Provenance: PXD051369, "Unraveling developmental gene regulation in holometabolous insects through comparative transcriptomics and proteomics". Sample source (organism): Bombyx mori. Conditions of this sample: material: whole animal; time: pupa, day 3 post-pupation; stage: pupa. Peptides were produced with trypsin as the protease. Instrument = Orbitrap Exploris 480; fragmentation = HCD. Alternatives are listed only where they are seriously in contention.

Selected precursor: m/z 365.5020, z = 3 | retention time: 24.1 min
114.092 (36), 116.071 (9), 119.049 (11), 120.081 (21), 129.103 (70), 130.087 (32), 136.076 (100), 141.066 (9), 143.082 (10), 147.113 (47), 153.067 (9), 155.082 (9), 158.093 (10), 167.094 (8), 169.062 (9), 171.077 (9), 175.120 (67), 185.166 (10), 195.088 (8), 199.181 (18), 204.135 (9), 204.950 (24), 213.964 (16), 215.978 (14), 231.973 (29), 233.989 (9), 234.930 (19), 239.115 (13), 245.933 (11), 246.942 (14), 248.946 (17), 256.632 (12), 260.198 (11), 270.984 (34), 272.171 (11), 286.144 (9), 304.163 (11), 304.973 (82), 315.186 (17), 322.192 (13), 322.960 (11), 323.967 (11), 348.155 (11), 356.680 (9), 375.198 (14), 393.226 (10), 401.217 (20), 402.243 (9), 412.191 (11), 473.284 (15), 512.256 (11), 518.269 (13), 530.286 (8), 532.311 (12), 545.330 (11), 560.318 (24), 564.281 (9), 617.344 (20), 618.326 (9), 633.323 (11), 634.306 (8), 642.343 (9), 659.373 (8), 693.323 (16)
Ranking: {"YTHEYPER": 0.99}
Modifications: none
Formula: C49H67N13O16
Precursor error: +1.2 ppm
Intensity explained: 20%
Source protein: beta-glucosidase (A0A8R1WFE2)
Position in protein: 59-66
Species: Bombyx mori
Measured neutral mass: 1093.484 Da
Ions assigned: {"136.076": "immonium Y", "158.093": "y1-NH3+", "175.120": "y1+", "304.163": "y2+", "401.217": "y3+", "564.281": "y4+", "693.323": "y5+"}